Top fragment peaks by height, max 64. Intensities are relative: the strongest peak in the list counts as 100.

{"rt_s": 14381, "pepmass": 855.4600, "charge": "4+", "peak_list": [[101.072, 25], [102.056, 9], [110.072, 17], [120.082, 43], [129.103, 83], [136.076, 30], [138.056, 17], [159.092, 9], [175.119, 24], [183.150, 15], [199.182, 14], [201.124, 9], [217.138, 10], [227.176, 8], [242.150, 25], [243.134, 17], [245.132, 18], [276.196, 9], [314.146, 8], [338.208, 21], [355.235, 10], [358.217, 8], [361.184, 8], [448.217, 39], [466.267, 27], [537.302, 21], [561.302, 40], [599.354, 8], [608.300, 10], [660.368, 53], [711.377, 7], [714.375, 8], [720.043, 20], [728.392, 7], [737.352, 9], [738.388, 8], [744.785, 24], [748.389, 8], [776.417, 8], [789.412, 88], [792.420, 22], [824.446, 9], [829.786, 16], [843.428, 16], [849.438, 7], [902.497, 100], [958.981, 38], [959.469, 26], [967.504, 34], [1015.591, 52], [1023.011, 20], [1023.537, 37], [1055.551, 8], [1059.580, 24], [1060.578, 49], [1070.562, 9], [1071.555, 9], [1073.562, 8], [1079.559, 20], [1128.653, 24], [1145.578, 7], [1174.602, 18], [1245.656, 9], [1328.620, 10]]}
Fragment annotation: 175.119 -> y1, 361.184 -> y3, 448.217 -> y4, 561.302 -> y5, 660.368 -> y6, 789.412 -> y7, 902.497 -> y8, 1015.591 -> y9, 1128.653 -> y10, 599.354 -> b6, 728.392 -> b7, 1070.562 -> b10, 711.377 -> b7-NH3, 101.072 -> imm(Q), 102.056 -> imm(E), 120.082 -> imm(F)
Sequences that fit:
* KAGTQIENIDEDFRDGLKLM[Oxidation]LLLEVISGER: 0.90
Mass error: +8.6 ppm; Share of listed intensity explained: 38%; Protein: Alpha-actinin-4 (ACTN4, O43707); Observed mass: 3417.811 Da

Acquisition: The sample was sourced from Homo sapiens. The sample: material: peripheral blood mononuclear cells; treatment: inflammatory stimulation plus dexamethasone; extract: cytoplasmic proteins. Peptides were produced with trypsin as the protease. Ion dissociation was performed by HCD.